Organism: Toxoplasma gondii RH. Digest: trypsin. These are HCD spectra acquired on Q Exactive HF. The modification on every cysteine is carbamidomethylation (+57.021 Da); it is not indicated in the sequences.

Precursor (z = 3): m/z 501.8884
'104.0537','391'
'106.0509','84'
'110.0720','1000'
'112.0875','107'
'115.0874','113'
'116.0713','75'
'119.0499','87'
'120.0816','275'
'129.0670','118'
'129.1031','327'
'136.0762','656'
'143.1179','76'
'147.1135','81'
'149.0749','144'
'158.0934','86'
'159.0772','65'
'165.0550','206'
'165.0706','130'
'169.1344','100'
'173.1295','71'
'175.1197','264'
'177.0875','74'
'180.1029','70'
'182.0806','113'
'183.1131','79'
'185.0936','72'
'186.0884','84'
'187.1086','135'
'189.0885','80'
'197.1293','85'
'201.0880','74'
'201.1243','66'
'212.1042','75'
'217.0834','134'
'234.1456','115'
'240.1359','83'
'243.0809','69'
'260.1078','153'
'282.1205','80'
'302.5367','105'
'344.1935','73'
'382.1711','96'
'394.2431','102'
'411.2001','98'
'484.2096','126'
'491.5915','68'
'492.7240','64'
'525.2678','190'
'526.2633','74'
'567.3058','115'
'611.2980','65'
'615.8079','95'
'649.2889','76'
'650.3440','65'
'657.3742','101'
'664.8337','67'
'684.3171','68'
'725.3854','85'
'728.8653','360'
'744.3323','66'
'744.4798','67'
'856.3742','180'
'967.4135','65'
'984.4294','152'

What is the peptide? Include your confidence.
MQLM[Oxidation]QCERPHAS, 0.99

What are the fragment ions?
110.0720 -> imm(H), 104.0537 -> imm(M), 856.3742 -> y7, 260.1078 -> b2, 984.4294 -> y8, 484.2096 -> y8-NH3++, 567.3058 -> y5, 112.0875 -> imm(R-NH3), 411.2001 -> y4, 106.0509 -> y1, 177.0875 -> y2, 243.0809 -> b2-NH3, 967.4135 -> y8-NH3, 159.0772 -> y2-H2O, 492.7240 -> y8++

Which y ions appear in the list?
y1, y2, y4, y5, y7 and y8.

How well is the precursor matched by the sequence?
The computed m/z is 501.8882; the error is therefore +0.4 ppm.